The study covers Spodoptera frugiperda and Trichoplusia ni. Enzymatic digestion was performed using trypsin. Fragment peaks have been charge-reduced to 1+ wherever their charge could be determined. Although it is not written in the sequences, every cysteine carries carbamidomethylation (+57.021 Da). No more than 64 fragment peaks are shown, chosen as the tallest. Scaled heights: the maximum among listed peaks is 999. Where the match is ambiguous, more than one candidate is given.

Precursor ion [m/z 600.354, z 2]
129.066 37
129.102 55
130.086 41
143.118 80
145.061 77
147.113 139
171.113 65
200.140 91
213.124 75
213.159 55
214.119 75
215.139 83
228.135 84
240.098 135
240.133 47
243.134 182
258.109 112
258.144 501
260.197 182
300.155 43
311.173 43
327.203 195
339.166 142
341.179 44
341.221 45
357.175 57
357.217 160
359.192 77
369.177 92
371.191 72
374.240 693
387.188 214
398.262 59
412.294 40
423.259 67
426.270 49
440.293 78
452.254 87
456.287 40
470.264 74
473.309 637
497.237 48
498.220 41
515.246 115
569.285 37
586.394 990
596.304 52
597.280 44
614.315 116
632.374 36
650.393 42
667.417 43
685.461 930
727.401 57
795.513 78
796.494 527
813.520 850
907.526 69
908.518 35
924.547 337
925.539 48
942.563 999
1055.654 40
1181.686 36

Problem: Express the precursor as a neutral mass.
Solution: The value is 1198.693 Da, the product of (m/z − 1.00728) and 2.

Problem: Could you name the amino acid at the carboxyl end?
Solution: Lysine, K.

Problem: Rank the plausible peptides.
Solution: SGLEQVLVNLK
Posterior probability: 0.99
Alternatives: -

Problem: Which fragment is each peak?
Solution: y1 at 147.113, y2 at 260.197, y3 at 374.240, y4 at 473.309, y5 at 586.394, y6 at 685.461, y7 at 813.520, y8 at 942.563, y9 at 1055.654, b2 at 145.061, b3 at 258.144, b4 at 387.188, b5 at 515.246, b6 at 614.315, b7 at 727.401, y1-H2O at 129.102, y1-NH3 at 130.086, y3-NH3 at 357.217, y7-NH3 at 796.494, y8-H2O at 924.547, y8-NH3 at 925.539, b3-H2O at 240.133, b4-H2O at 369.177, b5-H2O at 497.237, b5-NH3 at 498.220, b6-H2O at 596.304, a4 at 359.192, internal GL-CO at 143.118, internal GL at 171.113, internal QV-CO at 200.140, internal VL at 213.159, internal VN at 214.119, internal LE-CO at 215.139, internal QV at 228.135, internal EQ-H2O at 240.098, internal LE at 243.134, internal EQ at 258.109, internal GLE at 300.155, internal LVN at 327.203, internal EQV-H2O at 339.166, internal QVL at 341.221, internal EQV at 357.175, internal LEQ at 371.191, internal VLVN at 426.270, internal LEQV at 470.264

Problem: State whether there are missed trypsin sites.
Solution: No, none.

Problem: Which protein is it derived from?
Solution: Putative hydroxypyruvate isomerase (LOC113499205, A0A7E5W410, Trichoplusia ni), residues 52 to 62.

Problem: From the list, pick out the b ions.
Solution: b2, b3, b4, b5, b6 and b7.